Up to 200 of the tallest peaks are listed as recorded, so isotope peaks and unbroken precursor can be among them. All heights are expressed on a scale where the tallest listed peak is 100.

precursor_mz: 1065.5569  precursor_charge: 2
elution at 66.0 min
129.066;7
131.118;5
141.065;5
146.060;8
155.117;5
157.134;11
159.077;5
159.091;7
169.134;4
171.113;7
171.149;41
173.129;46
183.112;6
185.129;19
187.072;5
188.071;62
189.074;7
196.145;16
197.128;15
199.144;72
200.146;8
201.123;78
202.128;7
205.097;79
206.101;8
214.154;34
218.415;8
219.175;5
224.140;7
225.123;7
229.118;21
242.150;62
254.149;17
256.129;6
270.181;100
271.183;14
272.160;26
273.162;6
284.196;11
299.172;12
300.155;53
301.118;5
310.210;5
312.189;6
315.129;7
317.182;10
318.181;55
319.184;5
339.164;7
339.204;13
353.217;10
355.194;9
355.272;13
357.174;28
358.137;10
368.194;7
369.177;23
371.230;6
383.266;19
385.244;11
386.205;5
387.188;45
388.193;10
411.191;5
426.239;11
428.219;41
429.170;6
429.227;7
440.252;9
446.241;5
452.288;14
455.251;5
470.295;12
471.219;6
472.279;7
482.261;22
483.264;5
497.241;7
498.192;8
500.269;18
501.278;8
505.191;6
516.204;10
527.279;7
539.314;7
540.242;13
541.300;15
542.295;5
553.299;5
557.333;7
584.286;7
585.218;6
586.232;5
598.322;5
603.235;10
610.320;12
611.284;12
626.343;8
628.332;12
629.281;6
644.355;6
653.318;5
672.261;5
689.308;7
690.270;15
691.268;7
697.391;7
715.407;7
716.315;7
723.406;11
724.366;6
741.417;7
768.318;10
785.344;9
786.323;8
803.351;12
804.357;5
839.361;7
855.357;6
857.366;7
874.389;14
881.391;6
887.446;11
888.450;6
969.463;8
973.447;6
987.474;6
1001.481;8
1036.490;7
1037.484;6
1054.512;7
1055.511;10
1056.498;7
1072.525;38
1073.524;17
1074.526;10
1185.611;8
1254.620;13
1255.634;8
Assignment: VVALSSSAGDNAISIADLQIW
Confidence in the match: high, 99%
Alternatives: none
Modifications: none
Matched intensity: 42%
Bonds covered: 13 of 20
Precursor neutral mass: 2129.099 Da
Order taken from the database: A8-D10, S14-L18
Peak identities: 159.091 (imm(W)); 171.149 (a2); 199.144 (b2); 200.146 (b2+i); 205.097 (y1); 206.101 (y1+i); 254.149 (int(ALS-H2O)); 270.181 (b3); 271.183 (b3+i); 272.160 (int(ALS)); 273.162 (int(ALS)+i); 284.196 (int(VAL)); 299.172 (int(NAI)); 300.155 (int(IAD)); 318.181 (y2); 319.184 (y2+i); 355.272 (a4); 358.137 (int(AGDN)); 371.230 (int(VALS)); 383.266 (b4); 385.244 (int(AISI)); 386.205 (int(NAIS)); 387.188 (int(SIAD)); 388.193 (int(SIAD)+i); 446.241 (y3); 452.288 (b5-H2O); 470.295 (b5); 539.314 (b6-H2O); 542.295 (y4-NH3); 557.333 (b6); 644.355 (b7); 697.391 (b8-H2O); 887.446 (b10); 888.450 (b10+i); 1001.481 (b11); 1054.512 (b12-H2O); 1055.511 (b12-NH3); 1072.525 (b12); 1073.524 (b12+i); 1074.526 (b12+2i); 1185.611 (b13)

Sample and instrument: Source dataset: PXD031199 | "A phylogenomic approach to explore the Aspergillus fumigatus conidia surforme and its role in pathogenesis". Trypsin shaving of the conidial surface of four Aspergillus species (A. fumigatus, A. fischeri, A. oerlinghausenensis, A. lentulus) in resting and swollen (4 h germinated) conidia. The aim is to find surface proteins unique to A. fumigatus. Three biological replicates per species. Recorded for this sample: material: conidial surface peptides (trypsin shaving); medium: potato dextrose agar. Protease: trypsin. Instrument of acquisition: Q Exactive HF.